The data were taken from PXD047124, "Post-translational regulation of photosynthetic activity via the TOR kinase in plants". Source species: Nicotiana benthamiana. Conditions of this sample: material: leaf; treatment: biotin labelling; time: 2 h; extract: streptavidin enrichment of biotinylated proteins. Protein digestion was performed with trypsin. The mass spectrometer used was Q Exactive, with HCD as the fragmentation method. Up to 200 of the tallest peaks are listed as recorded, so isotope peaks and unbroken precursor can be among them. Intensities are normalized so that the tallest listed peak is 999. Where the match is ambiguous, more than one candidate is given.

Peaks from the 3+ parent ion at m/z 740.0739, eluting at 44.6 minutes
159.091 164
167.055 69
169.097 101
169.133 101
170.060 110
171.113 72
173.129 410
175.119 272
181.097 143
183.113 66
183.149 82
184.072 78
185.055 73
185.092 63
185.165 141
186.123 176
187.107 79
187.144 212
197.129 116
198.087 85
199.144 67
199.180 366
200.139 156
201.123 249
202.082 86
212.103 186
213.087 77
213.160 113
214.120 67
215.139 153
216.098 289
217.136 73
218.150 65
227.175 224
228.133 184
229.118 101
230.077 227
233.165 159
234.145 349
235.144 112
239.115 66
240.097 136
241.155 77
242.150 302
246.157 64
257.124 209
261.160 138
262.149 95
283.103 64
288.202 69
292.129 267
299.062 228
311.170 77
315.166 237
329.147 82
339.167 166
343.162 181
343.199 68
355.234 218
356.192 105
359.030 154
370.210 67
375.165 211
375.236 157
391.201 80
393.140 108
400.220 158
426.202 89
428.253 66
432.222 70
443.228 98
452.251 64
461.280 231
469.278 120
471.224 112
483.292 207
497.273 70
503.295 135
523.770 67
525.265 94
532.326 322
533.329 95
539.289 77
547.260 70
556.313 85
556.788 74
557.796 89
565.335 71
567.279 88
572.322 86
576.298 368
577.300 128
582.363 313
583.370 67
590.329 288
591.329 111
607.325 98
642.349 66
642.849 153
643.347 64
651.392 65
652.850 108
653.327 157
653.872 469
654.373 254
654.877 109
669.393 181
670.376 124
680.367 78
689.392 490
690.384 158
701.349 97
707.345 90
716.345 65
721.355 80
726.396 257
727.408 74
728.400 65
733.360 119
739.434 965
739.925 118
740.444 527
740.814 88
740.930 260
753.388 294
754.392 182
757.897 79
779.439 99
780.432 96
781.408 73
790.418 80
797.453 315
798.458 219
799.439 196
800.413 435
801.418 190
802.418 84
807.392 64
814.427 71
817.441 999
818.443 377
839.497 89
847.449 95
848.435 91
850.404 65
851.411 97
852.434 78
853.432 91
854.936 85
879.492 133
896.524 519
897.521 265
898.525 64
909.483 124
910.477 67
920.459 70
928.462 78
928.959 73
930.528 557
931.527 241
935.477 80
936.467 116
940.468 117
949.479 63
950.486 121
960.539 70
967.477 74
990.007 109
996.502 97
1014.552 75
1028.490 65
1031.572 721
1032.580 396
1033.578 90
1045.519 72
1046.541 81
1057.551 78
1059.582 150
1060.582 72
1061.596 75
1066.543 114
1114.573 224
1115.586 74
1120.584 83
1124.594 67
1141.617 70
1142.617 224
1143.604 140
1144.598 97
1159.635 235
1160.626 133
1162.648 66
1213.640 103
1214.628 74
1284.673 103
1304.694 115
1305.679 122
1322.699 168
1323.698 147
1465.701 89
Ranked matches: {"LLQQVSQVYQTIQIDNISK": "very high, 99%"}
Modified residues: none | Monoisotopic mass: 2217.2005 Da | Bond coverage: 15 of 18 | Residues whose order the peaks leave open: N16-I17, S18-K19
Peak annotations:
169.097  VS-H2O internal
173.129  IS-CO internal
183.113  IS-H2O internal
187.107  VS internal
187.144  TI-CO internal
197.129  TI-H2O internal
198.087  SQ-H2O internal
199.180  a2
200.139  QV-CO internal
201.123  IS internal
202.082  DN-CO internal
215.139  TI internal
216.098  SQ internal
227.175  b2
228.133  QV internal
229.118  ID internal
230.077  DN internal
234.145  y2
242.150  LQ internal
257.124  QQ internal
292.129  YQ internal
315.166  QVS internal
343.162  IDN internal
343.199  QTI internal
355.234  b3
356.192  QQV internal
370.210  LQQ internal
391.201  QVY internal
400.220  y7-H2O^2
443.228  QQVS internal
461.280  y4
469.278  LQQV internal
471.224  QIDN internal
483.292  b4
565.335  b5-NH3
576.298  y5
577.300  y5+i
582.363  b5
583.370  b5+i
651.392  b6-H2O
652.850  y11-H2O^2
669.393  b6
689.392  y6
779.439  b7-H2O
780.432  b7-NH3
797.453  b7
798.458  b7+i
799.439  y7-H2O
800.413  y7-NH3
801.418  y7-NH3+i
802.418  y7-NH3+2i
817.441  y7
818.443  y7+i
879.492  b8-NH3
896.524  b8
897.521  b8+i
898.525  b8+2i
930.528  y8
931.527  y8+i
1014.552  y9-NH3
1031.572  y9
1032.580  y9+i
1033.578  y9+2i
1059.582  b9
1060.582  b9+i
1141.617  y10-H2O
1142.617  y10-NH3
1159.635  y10
1304.694  y11-H2O
1305.679  y11-NH3
1322.699  y11
1323.698  y11+i